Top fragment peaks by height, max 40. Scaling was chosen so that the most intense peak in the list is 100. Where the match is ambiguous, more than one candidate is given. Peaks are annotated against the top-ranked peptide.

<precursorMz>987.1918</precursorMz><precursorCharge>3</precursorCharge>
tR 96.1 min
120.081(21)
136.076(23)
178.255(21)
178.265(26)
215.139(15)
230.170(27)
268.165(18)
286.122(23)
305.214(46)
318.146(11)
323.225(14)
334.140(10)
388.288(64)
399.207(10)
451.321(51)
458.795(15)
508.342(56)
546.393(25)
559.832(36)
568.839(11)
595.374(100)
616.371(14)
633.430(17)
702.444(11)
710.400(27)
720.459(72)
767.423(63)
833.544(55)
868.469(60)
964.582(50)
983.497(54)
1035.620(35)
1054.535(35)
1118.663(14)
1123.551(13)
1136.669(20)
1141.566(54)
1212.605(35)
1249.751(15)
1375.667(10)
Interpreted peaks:
| m/z | ion |
|---|---|
| 595.37 | y3 |
| 720.46 | b4 |
| 767.42 | y5 |
| 868.47 | y6 |
| 508.34 | y2 |
| 833.54 | b5 |
| 983.50 | y7 |
| 1141.57 | y9 |
| 451.32 | y1 |
| 964.58 | b6 |
| 305.21 | tag ion |
| 559.83 | b8-H2O^2 |
| 1035.62 | b7 |
| 1212.61 | y10 |
| 1054.54 | y8 |
| 710.40 | y4 |
| 546.39 | int LK[+304.2071] |
| 136.08 | imm(Y) |
| 120.08 | imm(F) |
| 1136.67 | b8 |
| 633.43 | int SLK[+304.2071] |
| 1249.75 | b9 |
| 215.14 | int TL |
| 616.37 | b9-H2O^2 |
| 1118.66 | b8-H2O |
| 1123.55 | y9-H2O |
| 568.84 | b8^2 |
| 702.44 | b4-H2O |
| 1375.67 | y11 |
Top hit: SSLK[+304.2071]LMATLFSTYASADTGDSGK[+304.2071] - 0.99
Mods: a TMTpro tag on K4 and a TMTpro tag on K23
Elemental formula: C117[13C]14H213N27[15N]4O43S
Calculated monoisotopic mass: 2958.5505 Da
Error: +1.0 ppm
Bonds covered: 17 of 22
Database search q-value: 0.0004
Protein match: Myosin-6 (Myh6, Q02566)
Organism: Mus musculus
Observed mass: 2958.554 Da

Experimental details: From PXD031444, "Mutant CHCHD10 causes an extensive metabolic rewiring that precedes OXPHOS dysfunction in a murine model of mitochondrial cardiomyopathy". The sample was prepared from Mus musculus. Recorded for this sample: material: heart. Digestion enzyme: trypsin. The measurements used Orbitrap Fusion Lumos as the mass spectrometer and HCD for fragmentation.